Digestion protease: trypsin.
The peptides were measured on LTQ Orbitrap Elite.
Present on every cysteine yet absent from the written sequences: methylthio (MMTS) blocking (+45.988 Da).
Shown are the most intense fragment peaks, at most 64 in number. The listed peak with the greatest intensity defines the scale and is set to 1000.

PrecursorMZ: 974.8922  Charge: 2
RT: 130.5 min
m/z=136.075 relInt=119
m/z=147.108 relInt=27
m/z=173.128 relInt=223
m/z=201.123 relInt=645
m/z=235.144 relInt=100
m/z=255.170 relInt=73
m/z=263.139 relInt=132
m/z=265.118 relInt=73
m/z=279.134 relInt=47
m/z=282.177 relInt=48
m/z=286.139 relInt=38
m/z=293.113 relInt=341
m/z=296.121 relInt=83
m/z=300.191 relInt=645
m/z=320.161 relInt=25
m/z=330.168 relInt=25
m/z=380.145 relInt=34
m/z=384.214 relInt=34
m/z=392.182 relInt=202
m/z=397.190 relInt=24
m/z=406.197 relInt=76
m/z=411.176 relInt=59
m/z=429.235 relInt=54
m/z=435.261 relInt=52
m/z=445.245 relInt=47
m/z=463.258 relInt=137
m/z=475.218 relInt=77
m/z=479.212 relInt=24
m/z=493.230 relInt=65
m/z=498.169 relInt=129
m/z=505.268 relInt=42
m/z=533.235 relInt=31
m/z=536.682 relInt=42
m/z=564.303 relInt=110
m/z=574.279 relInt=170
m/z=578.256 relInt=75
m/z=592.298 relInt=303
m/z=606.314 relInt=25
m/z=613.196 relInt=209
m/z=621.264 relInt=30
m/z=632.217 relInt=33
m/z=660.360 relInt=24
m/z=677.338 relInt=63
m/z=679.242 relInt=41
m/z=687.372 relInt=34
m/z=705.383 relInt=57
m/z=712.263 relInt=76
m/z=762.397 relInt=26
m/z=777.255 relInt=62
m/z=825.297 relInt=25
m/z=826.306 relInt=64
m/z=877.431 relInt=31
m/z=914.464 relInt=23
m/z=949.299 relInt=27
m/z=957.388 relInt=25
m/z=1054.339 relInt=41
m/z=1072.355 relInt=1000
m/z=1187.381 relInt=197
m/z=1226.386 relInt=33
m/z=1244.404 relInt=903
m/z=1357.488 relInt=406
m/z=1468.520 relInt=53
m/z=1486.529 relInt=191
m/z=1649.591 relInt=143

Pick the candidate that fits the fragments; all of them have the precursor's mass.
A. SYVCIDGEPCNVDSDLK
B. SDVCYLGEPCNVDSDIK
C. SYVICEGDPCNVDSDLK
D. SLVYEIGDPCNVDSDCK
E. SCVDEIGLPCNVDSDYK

SLVYEIGDPCNVDSDCK, labeled D. Matches among the b and y ions: 0 for A, 0 for B, 2 for C, 20 for D and 0 for E.

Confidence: 0.99
Interpreted peaks: imm(Y) 136.075 | a2 173.128 | b2 201.123 | int(VY-CO) 235.144 | int(VY) 263.139 | int(YE-CO) 265.118 | int(IGD) 286.139 | int(YE) 293.113 | b3 300.191 | int(VYE) 392.182 | int(YEI) 406.197 | a4 435.261 | b4-H2O 445.245 | b4 463.258 | y4 498.169 | int(LVYE) 505.268 | y9^2+ 536.682 | a5 564.303 | b5 592.298 | y5 613.196 | y12^2+ 679.242 | b6-H2O 687.372 | b6 705.383 | y6 712.263 | b7 762.397 | y14^2+ 825.297 | y7 826.306 | b8 877.431 | y9-H2O 1054.339 | y9 1072.355 | y10 1187.381 | y11-H2O 1226.386 | y11 1244.404 | y12 1357.488 | y13-H2O 1468.520 | y13 1486.529 | y14 1649.591